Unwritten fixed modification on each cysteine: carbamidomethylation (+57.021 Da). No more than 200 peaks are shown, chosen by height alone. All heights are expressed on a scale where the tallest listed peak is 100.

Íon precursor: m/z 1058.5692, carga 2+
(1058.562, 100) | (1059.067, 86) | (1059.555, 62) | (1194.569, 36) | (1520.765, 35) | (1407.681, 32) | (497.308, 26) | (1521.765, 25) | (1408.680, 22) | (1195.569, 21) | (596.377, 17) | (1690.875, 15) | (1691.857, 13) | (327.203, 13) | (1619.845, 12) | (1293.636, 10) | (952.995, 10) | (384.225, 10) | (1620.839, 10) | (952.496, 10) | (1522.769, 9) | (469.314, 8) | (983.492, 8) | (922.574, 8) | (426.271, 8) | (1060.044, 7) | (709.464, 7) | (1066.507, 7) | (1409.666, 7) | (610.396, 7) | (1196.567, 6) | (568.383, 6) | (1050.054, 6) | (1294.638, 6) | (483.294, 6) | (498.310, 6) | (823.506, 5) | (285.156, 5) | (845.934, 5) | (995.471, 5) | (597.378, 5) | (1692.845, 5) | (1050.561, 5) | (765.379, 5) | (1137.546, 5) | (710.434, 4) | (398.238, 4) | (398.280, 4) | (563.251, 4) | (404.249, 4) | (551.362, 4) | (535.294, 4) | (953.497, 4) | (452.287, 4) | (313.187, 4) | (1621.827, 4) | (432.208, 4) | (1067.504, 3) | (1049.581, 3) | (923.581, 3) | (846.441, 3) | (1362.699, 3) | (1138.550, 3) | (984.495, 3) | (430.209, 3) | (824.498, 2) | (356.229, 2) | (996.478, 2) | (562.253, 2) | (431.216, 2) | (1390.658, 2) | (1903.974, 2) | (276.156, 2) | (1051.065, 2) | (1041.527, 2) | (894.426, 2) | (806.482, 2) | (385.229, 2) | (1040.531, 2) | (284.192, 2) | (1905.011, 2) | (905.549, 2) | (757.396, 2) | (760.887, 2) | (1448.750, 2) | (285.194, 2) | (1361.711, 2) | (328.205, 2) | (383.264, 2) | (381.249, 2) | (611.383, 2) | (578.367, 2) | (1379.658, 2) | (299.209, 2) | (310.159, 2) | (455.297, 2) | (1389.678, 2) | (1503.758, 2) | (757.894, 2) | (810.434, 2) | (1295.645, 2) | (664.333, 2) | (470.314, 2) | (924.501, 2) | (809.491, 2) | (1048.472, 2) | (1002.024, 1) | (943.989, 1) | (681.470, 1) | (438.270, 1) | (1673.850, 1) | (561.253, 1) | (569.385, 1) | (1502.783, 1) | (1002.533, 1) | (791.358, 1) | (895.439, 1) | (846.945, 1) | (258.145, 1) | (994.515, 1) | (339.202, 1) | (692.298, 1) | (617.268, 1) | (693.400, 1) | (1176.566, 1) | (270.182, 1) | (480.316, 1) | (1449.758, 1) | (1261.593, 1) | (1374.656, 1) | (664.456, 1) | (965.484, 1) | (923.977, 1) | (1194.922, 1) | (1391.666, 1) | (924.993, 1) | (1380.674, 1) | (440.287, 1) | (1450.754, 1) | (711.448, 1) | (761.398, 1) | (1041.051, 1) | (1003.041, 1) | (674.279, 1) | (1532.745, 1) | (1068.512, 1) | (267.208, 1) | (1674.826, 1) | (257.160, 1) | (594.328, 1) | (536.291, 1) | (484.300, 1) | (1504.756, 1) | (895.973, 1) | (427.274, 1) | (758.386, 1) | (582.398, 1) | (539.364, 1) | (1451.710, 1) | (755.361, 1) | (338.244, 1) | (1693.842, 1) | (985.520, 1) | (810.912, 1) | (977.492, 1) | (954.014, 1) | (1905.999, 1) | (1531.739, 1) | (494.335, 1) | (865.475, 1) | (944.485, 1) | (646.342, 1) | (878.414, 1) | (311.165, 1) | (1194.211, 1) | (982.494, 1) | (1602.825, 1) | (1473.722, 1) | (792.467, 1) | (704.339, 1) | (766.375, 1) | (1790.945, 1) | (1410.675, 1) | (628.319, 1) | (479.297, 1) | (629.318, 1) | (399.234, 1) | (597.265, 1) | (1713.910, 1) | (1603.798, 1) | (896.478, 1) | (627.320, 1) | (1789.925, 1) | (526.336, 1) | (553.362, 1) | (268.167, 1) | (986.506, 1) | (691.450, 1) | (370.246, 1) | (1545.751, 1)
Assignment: LVGGVAVINVGAATETEMKEK
Est. probability: 99%
Other contenders: none found
Calculated monoisotopic mass: 2115.1246 Da; Precursor error: -0.3 ppm; Matched intensity: 53%; Backbone bonds with an ion: 20 of 20
Fragment ions:
276.156	y2+
404.249	y3+
535.294	y4+
664.333	y5+
765.379	y6+
894.426	y7+
995.471	y8+
1066.507	y9+
1137.546	y10+
1194.569	y11+
1293.636	y12+
1407.681	y13+
704.339	y13++
1520.765	y14+
760.887	y14++
1619.845	y15+
1690.875	y16+
845.934	y16++
1789.925	y17+
923.977	y18++
1903.974	y19+
952.496	y19++
1002.024	y20++
270.182	b3+
327.203	b4+
426.271	b5+
497.308	b6+
596.377	b7+
709.464	b8+
823.506	b9+
922.574	b10+
985.520	b20++
258.145	y2-H2O+
1176.566	y11-H2O+
1389.678	y13-H2O+
1390.658	y13-NH3+
1602.825	y15-NH3+
1673.850	y16-NH3+
943.989	y19-NH3++
479.297	b6-H2O+
578.367	b7-H2O+
691.450	b8-H2O+
806.482	b9-NH3+
905.549	b10-NH3+
299.209	a4+
398.280	a5+
469.314	a6+
568.383	a7+
681.470	a8+
1050.054	precursor-NH3++
285.156	int. GGVA
313.187	int. VGGV
383.264	int. VAVI
384.225	int. INVG
398.238	int. AVIN
328.205	b4+ 13C
385.229	int. INVG 13C
427.274	b5+ 13C
470.314	a6+ 13C
498.310	b6+ 13C
569.385	a7+ 13C
597.378	b7+ 13C
846.441	y16++ 13C
846.945	y16++ 13C2
923.581	b10+ 13C
944.485	y19-NH3++ 13C
952.995	y19++ 13C
953.497	y19++ 13C2
996.478	y8+ 13C
1002.533	y20++ 13C
1003.041	y20++ 13C2
1050.561	precursor-NH3++ 13C
1051.065	precursor-NH3++ 13C2
1067.504	y9+ 13C
1068.512	y9+ 13C2
1138.550	y10+ 13C
1195.569	y11+ 13C
1196.567	y11+ 13C2
1294.638	y12+ 13C
1295.645	y12+ 13C2
1391.666	y13-NH3+ 13C
1408.680	y13+ 13C
1521.765	y14+ 13C
1522.769	y14+ 13C2
1620.839	y15+ 13C

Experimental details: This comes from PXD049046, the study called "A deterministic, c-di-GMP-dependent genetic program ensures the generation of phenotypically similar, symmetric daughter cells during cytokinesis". The origin of the sample is Myxococcus xanthus. The sample: material: cells; treatment: biotin 100 µM and cephalexin 35 µg/ml; time: 4 h; medium: 1% CTT liquid medium; extract: streptavidin enrichment of biotinylated proteins, on-bead tryptic digest. The protease here was trypsin. Mass spectrometer: Orbitrap Exploris 480. Fragmentation method: HCD.